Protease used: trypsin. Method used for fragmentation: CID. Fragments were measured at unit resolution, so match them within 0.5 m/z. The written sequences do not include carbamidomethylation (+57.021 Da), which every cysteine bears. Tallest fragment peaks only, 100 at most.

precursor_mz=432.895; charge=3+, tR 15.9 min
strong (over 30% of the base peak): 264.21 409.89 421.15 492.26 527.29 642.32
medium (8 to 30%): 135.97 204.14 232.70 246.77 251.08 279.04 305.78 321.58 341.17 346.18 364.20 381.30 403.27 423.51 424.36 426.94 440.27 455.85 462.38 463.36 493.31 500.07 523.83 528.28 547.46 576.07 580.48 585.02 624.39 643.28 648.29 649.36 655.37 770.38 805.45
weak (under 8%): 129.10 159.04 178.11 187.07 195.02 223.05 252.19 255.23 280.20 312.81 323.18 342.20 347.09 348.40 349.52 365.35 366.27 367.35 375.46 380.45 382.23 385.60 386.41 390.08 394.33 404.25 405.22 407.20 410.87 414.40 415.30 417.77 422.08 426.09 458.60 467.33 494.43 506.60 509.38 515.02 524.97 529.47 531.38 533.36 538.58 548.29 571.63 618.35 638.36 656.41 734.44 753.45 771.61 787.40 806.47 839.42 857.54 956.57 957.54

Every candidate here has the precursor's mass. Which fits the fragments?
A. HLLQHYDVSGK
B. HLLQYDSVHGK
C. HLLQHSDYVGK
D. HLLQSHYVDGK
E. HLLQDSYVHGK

B (HLLQYDSVHGK).

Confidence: 99%
What each peak is: y2 at 204.14, y3 at 341.17, y4 at 440.27, y5 at 527.29, y5 2+ at 264.21, y6 at 642.32, y6 2+ at 321.58, y7 at 805.45, y7 2+ at 403.27, y8 2+ at 467.33, y9 2+ at 523.83, y10 2+ at 580.48, b2 at 251.08, b3 at 364.20, b4 at 492.26, b4 2+ at 246.77, b5 at 655.37, b6 at 770.38, b7 at 857.54, b8 at 956.57, b9 2+ at 547.46, b10 2+ at 576.07, y1-H2O at 129.10, y2-NH3 at 187.07, y3-H2O at 323.18, b3-H2O at 346.18, b7-H2O at 839.42, precursor-H2O 3+ at 426.94, immonium Y at 135.97, b3 isotope at 365.35, b4 isotope at 493.31, y5 isotope at 528.28, y6 isotope at 643.28, b5 isotope at 656.41, y7 isotope at 806.47, b8 isotope at 957.54